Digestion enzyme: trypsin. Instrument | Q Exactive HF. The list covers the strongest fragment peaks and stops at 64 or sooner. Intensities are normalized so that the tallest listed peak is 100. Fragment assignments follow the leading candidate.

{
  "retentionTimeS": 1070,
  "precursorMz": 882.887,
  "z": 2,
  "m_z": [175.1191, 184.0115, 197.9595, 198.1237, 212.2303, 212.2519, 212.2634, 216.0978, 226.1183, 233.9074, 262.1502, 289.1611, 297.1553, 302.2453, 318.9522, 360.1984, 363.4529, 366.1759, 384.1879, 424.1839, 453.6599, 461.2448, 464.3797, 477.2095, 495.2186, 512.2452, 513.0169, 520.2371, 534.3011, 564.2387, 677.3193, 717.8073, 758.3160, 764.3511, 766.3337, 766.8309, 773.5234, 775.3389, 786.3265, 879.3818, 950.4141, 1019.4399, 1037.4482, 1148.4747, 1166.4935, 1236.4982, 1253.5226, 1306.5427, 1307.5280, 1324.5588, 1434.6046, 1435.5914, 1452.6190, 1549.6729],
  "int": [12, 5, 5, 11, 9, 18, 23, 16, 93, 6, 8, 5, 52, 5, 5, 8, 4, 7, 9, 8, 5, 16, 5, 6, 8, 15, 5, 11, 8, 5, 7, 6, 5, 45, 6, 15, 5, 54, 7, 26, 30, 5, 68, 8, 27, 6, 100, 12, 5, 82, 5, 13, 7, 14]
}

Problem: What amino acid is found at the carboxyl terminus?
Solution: Residue: arginine (R).

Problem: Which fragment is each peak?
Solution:
m/z 175.1191: y1 +R
m/z 289.1611: y2 +N
m/z 360.1984: y3 +A
m/z 461.2448: y4 +T
m/z 677.3193: y6 +SE
m/z 764.3511: y7 +S
m/z 879.3818: y8 +D
m/z 950.4141: y9 +A
m/z 1037.4482: y10 +S
m/z 1166.4935: y11 +E
m/z 1253.5226: y12 +S
m/z 1324.5588: y13 +A
m/z 1452.6190: y14 +Q
m/z 1549.6729: y15 +P
m/z 775.3389: y15++
m/z 216.0978: b2 +TN
m/z 512.2452: b5 +PQA
m/z 1019.4399: y10-H2O
m/z 1148.4747: y11-H2O
m/z 1236.4982: y12-NH3
m/z 1306.5427: y13-H2O
m/z 1307.5280: y13-NH3
m/z 1434.6046: y14-H2O
m/z 1435.5914: y14-NH3
m/z 717.8073: y14-H2O++
m/z 766.3337: y15-H2O++
m/z 766.8309: y15-NH3++
m/z 424.1839: b4-NH3
m/z 495.2186: b5-NH3
m/z 198.1237: int. PQ-CO
m/z 226.1183: int. PQ
m/z 297.1553: int. PQA
m/z 384.1879: int. PQAS

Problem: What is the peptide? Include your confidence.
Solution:
1. TNPQASESADSSETANR, very high, 99%

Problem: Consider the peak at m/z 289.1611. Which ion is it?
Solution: m/z 289.1611 corresponds to y2, i.e. the last 2 residues (NR), charge 1+.

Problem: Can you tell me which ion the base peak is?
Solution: Assignment for m/z 1253.5226: y12, i.e. the last 12 residues (SESADSSETANR), charge 1+.